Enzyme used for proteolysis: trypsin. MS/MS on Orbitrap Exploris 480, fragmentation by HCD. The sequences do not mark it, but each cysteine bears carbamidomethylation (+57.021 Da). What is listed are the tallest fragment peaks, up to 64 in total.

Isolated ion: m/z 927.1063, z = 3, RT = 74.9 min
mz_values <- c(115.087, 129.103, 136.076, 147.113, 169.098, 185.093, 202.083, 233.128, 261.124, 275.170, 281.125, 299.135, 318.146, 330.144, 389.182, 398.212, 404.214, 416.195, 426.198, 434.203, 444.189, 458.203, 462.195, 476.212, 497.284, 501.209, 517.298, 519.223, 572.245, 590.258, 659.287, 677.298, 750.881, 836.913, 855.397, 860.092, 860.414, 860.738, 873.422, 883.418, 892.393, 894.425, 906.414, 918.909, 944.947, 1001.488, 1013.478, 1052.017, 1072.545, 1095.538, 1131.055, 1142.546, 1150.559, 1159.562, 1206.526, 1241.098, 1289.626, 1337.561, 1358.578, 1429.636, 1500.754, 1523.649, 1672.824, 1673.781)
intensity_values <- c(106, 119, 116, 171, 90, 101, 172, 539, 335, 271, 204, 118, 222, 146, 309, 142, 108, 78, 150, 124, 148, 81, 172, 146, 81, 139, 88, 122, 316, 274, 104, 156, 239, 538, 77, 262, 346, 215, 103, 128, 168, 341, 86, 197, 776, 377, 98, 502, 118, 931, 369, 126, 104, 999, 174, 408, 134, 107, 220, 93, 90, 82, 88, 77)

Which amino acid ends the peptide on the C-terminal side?
Lysine (K)

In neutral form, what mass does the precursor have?
Multiplying (m/z − 1.00728) by 3 gives a neutral mass of 2778.297 Da.

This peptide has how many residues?
Peptide length = 28 residues.

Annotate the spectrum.
m/z 147.11: y1 +K
m/z 275.17: y3 +GA
m/z 404.21: y4 +E
m/z 517.30: y5 +L
m/z 1072.55: y10
m/z 1500.75: y14
m/z 750.88: y14++
m/z 1672.82: y16 +GD
m/z 836.91: y16++
m/z 894.43: y17++ +N[Deamidated]
m/z 944.95: y18++ +T
m/z 1001.49: y19++ +I
m/z 1052.02: y20++ +T
m/z 1095.54: y21++ +S
m/z 1131.06: y22++ +A
m/z 1159.56: y23++ +G
m/z 1241.10: y24++ +Y
m/z 1289.63: y25++ +P
m/z 202.08: b3 +GGS
m/z 299.14: b4 +P
m/z 462.20: b5 +Y
m/z 519.22: b6 +G
m/z 590.26: b7 +A
m/z 677.30: b8 +S
m/z 129.10: y1-H2O
m/z 1150.56: y23-H2O++
m/z 281.13: b4-H2O
m/z 444.19: b5-H2O
m/z 501.21: b6-H2O
m/z 572.25: b7-H2O
m/z 659.29: b8-H2O
m/z 873.42: b10-H2O
m/z 434.20: a5
m/z 185.09: int(SP)
m/z 233.13: int(PY-CO)
m/z 261.12: int(PY)
m/z 318.15: int(PYG)
m/z 389.18: int(PYGA)
m/z 476.21: int(PYGAS)
m/z 136.08: imm. Y

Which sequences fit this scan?
GGSPYGASTITN[Deamidated]GDGSRQPSEIELEGAK
Confidence: 99%